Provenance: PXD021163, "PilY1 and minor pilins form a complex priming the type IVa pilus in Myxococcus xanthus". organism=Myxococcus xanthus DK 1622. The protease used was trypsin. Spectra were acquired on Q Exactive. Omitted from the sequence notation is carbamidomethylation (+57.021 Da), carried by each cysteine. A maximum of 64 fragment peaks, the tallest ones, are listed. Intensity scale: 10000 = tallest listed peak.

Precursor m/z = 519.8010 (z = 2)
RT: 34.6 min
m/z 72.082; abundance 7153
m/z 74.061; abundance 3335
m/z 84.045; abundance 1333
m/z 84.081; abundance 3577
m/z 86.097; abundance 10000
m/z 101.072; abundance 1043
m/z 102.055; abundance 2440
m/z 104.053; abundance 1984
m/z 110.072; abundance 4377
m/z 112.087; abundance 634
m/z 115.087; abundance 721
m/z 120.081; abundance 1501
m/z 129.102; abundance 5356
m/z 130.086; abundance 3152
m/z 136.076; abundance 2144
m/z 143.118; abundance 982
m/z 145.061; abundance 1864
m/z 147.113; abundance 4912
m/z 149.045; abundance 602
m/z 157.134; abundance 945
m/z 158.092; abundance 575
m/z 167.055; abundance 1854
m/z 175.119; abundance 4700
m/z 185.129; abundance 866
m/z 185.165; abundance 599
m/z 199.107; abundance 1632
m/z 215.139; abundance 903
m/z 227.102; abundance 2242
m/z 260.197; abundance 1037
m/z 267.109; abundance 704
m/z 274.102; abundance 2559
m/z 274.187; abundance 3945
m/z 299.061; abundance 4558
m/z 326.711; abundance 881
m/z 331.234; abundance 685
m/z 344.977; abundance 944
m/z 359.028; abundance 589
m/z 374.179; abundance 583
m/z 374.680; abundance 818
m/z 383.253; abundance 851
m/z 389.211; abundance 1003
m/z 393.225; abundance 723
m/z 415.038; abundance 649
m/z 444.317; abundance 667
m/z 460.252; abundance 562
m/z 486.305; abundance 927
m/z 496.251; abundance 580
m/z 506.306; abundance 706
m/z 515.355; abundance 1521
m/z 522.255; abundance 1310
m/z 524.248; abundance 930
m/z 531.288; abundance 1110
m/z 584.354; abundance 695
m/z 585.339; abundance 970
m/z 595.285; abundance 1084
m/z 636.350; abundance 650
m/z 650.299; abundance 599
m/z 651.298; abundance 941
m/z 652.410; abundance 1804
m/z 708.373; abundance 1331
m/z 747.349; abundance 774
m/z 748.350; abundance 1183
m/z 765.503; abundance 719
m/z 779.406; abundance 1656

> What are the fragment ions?
  84.045 imm E-18
  84.081 imm K-17
  86.097 imm L/I
  102.055 imm E
  110.072 imm H
  129.102 y1-18
  130.086 y1-17
  145.061 b2
  147.113 y1
  260.197 y2
  274.102 b3
  326.711 y6^2+
  331.234 y3
  383.253 y7^2+
  393.225 HALA internal
  444.317 y4
  496.251 a5
  515.355 y5
  524.248 b5
  595.285 b6
  652.410 y6
  708.373 b7
  765.503 y7
  779.406 b8

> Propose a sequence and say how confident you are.
1. SGELHALALK [very strong, 99%]

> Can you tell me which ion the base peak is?
The peak at m/z 86.097 is assigned to imm L/I, which represents the immonium ion of leucine or isoleucine.

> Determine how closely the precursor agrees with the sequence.
Calculation gives m/z 519.8007, hence an error of +0.5 ppm.